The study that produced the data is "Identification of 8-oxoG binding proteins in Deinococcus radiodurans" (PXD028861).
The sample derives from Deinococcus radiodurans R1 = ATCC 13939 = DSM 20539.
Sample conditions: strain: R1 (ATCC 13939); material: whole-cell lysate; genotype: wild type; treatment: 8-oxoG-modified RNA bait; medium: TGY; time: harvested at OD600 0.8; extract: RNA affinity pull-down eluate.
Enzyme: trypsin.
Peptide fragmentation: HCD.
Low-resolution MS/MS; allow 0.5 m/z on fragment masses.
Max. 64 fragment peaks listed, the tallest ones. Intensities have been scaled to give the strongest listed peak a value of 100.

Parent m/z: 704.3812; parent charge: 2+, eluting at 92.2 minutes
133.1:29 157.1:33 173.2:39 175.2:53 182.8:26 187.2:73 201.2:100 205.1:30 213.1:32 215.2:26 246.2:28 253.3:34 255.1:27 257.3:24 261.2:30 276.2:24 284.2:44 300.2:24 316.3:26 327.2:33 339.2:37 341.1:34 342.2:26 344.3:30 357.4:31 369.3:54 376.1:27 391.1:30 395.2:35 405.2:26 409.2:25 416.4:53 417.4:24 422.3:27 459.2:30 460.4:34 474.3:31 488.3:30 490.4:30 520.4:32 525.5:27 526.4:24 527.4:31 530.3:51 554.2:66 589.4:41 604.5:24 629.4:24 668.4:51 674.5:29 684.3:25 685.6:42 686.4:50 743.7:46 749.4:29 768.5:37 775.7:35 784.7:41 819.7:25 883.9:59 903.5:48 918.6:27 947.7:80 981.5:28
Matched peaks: {"173.2": "a2", "201.2": "b2", "246.2": "y2", "416.4": "y4", "474.3": "y9²⁺", "604.5": "y11²⁺", "685.6": "y7", "947.7": "y9"}
Best hit: AELFDM[Oxidation]GVLAVVK [fairly confident, 90%]
Elemental formula: C64H106N14O19S
Explained intensity: 17%
Cleavages seen: 5 of 12
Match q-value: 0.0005
From protein: Lon protease (lon, Q9RSZ5)
Protein's organism: Deinococcus radiodurans
Residues whose order the peaks leave open: A1-E2, L3-F4, D5-M6, G7-L9, A10-V11, V12-K13